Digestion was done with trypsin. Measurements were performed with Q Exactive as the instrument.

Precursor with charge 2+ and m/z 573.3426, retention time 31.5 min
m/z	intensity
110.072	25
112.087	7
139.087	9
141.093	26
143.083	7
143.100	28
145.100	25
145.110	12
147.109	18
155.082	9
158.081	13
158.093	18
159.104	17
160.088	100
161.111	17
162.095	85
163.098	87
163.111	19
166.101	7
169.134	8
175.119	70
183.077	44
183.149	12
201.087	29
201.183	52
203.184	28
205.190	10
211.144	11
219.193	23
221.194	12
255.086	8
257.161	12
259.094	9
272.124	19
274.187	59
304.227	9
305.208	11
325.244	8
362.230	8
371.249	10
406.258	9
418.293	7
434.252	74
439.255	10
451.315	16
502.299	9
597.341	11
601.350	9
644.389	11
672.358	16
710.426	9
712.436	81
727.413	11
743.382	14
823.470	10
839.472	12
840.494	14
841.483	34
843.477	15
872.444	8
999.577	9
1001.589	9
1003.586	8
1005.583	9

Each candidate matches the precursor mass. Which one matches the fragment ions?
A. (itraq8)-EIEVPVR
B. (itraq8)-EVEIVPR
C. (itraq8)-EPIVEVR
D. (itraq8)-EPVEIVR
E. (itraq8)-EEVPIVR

C, sequence (itraq8)-EPIVEVR. Matched ions (b and y): 4 for A, 3 for B, 6 for C, 4 for D and 4 for E.

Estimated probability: 85%
Labelled peaks:
R-NH3 immonium: 112.087
y1-NH3+: 158.093
y1+: 175.119
y2-NH3+: 257.161
y2+: 274.187
a1+: 406.258
b1+: 434.252
internal-PIVE: 439.255
y4+: 502.299
b3+: 644.389
y6+: 712.436